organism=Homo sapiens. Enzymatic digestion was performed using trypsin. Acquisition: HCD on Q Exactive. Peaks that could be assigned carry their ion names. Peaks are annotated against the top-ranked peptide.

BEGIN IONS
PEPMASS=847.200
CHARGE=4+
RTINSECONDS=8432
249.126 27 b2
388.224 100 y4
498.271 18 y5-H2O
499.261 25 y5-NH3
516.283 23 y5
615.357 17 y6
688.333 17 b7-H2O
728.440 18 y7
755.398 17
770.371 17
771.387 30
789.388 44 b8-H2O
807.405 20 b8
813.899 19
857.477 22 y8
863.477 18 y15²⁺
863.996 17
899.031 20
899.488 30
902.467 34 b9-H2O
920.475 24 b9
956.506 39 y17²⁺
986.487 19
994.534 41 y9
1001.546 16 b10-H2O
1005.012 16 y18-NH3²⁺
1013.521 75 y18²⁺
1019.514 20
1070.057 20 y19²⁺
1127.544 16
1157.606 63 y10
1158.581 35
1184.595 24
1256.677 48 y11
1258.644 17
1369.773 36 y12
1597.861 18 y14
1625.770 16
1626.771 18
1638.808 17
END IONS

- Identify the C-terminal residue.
  Lysine, written K.

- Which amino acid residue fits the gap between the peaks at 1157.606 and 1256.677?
  Measured gap 99.071 versus residue mass 99.068: a match to valine (V).

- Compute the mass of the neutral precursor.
  Mass (neutral) 3384.771 Da, computed as (m/z − 1.00728) × 4.

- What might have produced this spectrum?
  1) FTGSELATLVNNLNDAQDIIVYHELVQPSGK (almost certain)

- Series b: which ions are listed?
  b2, b8 and b9.

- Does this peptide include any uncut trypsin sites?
  Count: 0.